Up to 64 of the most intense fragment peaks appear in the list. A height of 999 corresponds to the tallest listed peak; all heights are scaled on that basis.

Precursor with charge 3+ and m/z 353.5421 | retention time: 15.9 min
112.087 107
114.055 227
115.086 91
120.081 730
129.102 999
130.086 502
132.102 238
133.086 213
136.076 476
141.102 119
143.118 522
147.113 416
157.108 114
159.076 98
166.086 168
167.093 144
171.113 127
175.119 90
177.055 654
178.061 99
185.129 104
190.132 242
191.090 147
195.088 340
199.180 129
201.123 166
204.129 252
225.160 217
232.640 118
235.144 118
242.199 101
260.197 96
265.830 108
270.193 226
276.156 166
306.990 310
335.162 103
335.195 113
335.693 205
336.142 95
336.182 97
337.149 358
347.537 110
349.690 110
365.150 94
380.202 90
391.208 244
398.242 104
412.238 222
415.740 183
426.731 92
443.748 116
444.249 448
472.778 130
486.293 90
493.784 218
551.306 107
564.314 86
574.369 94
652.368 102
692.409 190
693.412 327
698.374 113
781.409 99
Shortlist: {"RIHGSFTLK": "near certain, 99%"}
Mods: none
Chemical formula: C48H79N15O12
Precursor error: +1.1 ppm
Share of listed intensity explained: 35%
Backbone bonds with an ion: 7 of 8
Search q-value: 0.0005
Species: Homo sapiens
Residues the ladder does not order: R1-I2
Peak identities:
| m/z | ion |
|---|---|
| 129.102 | y1-H2O |
| 120.081 | immonium F |
| 130.086 | y1-NH3 |
| 147.113 | y1 |
| 204.129 | b3^2 |
| 391.208 | b7-H2O^2 |
| 270.193 | b2 |
| 276.156 | b5^2 |
| 232.640 | b4^2 |
| 698.374 | b6 |
| 349.690 | b6^2 |
| 347.537 | p-H2O^3 |
| 112.087 | immonium R-NH3 |
| 551.306 | b5 |
| 652.368 | y6 |
| 242.199 | a2 |
| 781.409 | b7-H2O |
| 260.197 | y2 |

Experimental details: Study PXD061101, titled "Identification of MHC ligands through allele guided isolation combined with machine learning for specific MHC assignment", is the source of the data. The sample was sourced from Homo sapiens. Sample conditions: strain: LP-1; material: cell line MHC class I immunopeptides; extract: 35% acetonitrile C18 elution. Data were acquired on peptides that had not been treated with a protease. Acquisition: HCD on Q Exactive.